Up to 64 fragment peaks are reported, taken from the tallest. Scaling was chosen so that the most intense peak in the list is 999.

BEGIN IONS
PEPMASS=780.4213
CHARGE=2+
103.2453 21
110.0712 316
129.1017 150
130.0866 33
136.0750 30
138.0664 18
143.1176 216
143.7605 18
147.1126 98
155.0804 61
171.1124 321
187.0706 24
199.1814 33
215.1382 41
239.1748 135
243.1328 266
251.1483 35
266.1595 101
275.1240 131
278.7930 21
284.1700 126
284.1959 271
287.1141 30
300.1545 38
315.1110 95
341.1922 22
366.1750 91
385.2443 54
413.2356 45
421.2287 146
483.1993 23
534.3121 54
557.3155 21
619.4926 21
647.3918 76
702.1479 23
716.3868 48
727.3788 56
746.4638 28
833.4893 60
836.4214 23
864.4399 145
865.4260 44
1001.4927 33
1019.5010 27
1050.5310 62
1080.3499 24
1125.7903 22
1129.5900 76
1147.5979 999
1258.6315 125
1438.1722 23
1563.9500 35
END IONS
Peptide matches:
  GLLEPGC(cam)SVLLHHK: 99%
Modifications: carbamidomethylation on C7 | Formula: C69H114N20O19S | Calculated mass: 1558.8290 Da | Error: -0.6 ppm | Cleavages seen: 11 of 13 | From protein: 26S proteasome regulatory subunit 4 homolog (DASC09_026960, A0AAV5QLB6)
Annotation:
1147.5979	y10
171.1124	b2
110.0712	immonium H
284.1959	b3
243.1328	int(LE)
143.1176	a2
129.1017	y1-H2O
421.2287	y3
275.1240	int(HH)
284.1700	y2
1258.6315	y11-H2O
266.1595	y2-H2O
147.1126	y1
315.1110	int(PGC(cam))
647.3918	y5
1129.5900	y10-H2O
1050.5310	y9
155.0804	int(PG)
833.4893	y7
534.3121	y4
385.2443	a4
413.2356	b4
215.1382	int(LE-CO)
251.1483	int(LH)
130.0866	y1-NH3
746.4638	y6

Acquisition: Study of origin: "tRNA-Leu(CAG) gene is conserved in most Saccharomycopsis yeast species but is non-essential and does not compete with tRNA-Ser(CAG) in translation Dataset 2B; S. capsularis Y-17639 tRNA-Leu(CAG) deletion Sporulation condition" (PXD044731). Sample origin: Saccharomycopsis capsularis. Experimental condition: strain: NRRL Y-17639; genotype: tRNA-Leu(CAG) deletion; material: cells; treatment: sporulation condition; medium: YM agar; time: 24 days at 25 °C. Proteins were proteolysed with trypsin. Mass spectrometer used: Q Exactive. Charge deconvolution was applied to those fragments whose charge was readable.